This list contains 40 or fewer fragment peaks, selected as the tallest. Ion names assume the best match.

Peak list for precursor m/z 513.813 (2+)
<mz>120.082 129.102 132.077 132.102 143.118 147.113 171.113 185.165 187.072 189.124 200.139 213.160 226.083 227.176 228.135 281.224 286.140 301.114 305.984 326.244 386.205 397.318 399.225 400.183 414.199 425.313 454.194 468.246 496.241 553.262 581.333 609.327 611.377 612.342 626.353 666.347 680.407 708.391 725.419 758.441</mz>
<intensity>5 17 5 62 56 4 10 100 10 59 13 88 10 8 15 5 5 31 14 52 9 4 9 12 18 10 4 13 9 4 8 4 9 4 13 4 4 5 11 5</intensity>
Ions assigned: 132.102 (y1); 171.113 (y2-H2O); 185.165 (a2); 187.072 (internal-GE); 189.124 (y2); 200.139 (internal-NL-CO); 213.160 (b2); 227.176 (internal-IL); 228.135 (internal-NL); 286.140 (internal-VGE); 301.114 (internal-GEN); 326.244 (b3); 397.318 (a4); 399.225 (y4-NH3); 400.183 (internal-VGEN); 414.199 (internal-GENL); 425.313 (b4); 611.377 (b6); 708.391 (b7-NH3); 725.419 (b7)
Hits:
#1 VILVGENLGL	very high, 99%
Chemical formula: C47H83N11O14
Calculated mass: 1025.6121 Da
Matched intensity: 73%
Organism: Clostridioides difficile
Measured neutral mass: 1025.611 Da

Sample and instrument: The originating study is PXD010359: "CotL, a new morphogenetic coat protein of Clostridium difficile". The sample was sourced from Clostridioides difficile 630. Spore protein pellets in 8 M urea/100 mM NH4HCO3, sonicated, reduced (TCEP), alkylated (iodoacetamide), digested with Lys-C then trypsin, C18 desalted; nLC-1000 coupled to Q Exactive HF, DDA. Experimental condition: strain: 630; material: spores; extract: total spore proteins, urea 8 M. Protein cleavage by trypsin. MS/MS on Q Exactive HF, fragmentation by HCD.